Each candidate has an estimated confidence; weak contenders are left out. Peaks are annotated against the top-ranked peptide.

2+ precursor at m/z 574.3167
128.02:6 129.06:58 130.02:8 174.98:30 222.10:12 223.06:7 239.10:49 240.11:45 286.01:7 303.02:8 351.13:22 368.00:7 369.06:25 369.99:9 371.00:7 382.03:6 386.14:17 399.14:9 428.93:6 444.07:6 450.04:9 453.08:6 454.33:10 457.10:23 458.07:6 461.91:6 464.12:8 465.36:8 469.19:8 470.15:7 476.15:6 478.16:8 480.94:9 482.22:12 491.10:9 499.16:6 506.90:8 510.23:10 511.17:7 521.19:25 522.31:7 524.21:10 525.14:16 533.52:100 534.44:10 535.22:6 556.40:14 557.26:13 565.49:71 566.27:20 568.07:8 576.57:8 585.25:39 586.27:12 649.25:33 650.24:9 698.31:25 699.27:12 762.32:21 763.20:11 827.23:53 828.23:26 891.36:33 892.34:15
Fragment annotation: 174.98 (y1) | 303.02 (y2) | 450.04 (y3) | 521.19 (y4) | 649.25 (y5) | 762.32 (y6) | 891.36 (y7) | 510.23 (y8++) | 386.14 (b3) | 499.16 (b4) | 698.31 (b6) | 286.01 (y2-NH3) | 239.10 (b2-H2O) | 368.00 (b3-H2O) | 369.06 (b3-NH3) | 482.22 (b4-NH3) | 827.23 (b7-H2O) | 565.49 (precursor-H2O++) | 369.99 (b3-NH3 13C) | 522.31 (y4 13C) | 650.24 (y5 13C) | 699.27 (b6 13C) | 763.20 (y6 13C) | 828.23 (b7-H2O 13C) | 892.34 (y7 13C)
Ranked matches:
- QKEIQAM[+15.9949]KR (almost certain, 99%)
Elemental formula: C47H86N16O15S
Precursor mass error: +0.8 ppm
Intensity explained: 48%
Bonds covered: 8 of 8
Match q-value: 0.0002
Protein match: Spectrin alpha chain, erythrocytic 1 (SPTA1, P02549)
Protein positions: 2203-2211
Order taken from the database: none

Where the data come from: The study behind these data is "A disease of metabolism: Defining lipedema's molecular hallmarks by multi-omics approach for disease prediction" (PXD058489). The origin of the sample is Homo sapiens. Conditions of this sample: run type: fraction series; material: subcutaneous adipose tissue; fraction: gel slice 1. The sample was digested using trypsin. Run on Orbitrap Fusion Lumos. Low-resolution MS/MS; allow 0.5 m/z on fragment masses.